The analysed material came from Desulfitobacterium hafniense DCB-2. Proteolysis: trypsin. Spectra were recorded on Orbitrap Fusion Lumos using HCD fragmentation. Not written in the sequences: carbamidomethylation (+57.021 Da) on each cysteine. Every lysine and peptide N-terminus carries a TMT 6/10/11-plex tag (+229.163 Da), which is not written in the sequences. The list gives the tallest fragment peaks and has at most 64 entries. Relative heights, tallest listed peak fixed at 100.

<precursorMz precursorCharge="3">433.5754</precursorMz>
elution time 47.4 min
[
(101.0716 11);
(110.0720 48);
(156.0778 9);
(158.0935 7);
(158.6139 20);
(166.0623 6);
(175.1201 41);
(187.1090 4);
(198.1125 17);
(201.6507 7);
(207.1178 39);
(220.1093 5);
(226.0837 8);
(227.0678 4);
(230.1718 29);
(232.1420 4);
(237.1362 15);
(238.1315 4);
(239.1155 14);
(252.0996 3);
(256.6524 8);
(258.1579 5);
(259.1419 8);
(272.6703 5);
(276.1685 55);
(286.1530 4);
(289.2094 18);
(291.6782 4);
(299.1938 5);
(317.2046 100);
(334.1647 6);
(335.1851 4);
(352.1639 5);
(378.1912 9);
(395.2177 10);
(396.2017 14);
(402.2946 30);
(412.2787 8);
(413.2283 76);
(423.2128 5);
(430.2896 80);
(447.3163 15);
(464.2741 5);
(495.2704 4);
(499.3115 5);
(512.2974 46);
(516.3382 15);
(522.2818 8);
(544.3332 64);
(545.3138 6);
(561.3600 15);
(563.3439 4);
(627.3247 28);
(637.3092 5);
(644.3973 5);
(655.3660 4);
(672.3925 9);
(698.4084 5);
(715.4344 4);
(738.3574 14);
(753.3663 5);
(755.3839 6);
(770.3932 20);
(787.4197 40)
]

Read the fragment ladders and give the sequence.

The neutral mass is 1297.704 Da for the 3+ precursor at m/z 433.5754.

y series, read from the C-terminus, starting from water plus a proton (19.018):
y1 175.1201: +156.1023 = R
y2 276.1685: +101.0484 = T
y3 413.2283: +137.0598 = H
y4 512.2974: +99.0691 = V
y5 627.3247: +115.0273 = D
y6 755.3839: +128.0592 = Q
What remains between the final y ion and the whole peptide (MH+)? 543.33 = a gap, left open

b ladder from the N-terminus, baseline proton = 1.007:
b1 317.2046: +316.1973 = S with the terminal +229.16
b2 430.2896: +113.0850 = L/I
b3 544.3332: +114.0436 = N
b4 672.3925: +128.0593 = Q
b5 787.4197: +115.0272 = D

The matching sequence is SLNQDVHTR, which has a calculated mass of 1297.694 Da. The mass differences alone cannot distinguish L from I.

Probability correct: 99%
Interpreted peaks: 175.1201: y(1), 276.1685: y(2), 413.2283: y(3), 207.1178: y(3)^2, 512.2974: y(4), 256.6524: y(4)^2, 627.3247: y(5), 755.3839: y(6), 317.2046: b(1), 430.2896: b(2), 544.3332: b(3), 672.3925: b(4), 787.4197: b(5), 158.0935: y(1)-NH3, 258.1579: y(2)-H2O, 259.1419: y(2)-NH3, 395.2177: y(3)-H2O, 396.2017: y(3)-NH3, 198.1125: y(3)-H2O^2, 495.2704: y(4)-NH3, 738.3574: y(6)-NH3, 412.2787: b(2)-H2O, 655.3660: b(4)-NH3, 770.3932: b(5)-NH3, 289.2094: a(1), 402.2946: a(2), 516.3382: a(3), 644.3973: a(4), 237.1362: VH internal, 239.1155: HT internal, 352.1639: DVH internal, 101.0716: immonium Q, 110.0720: immonium H, 230.1718: tag ion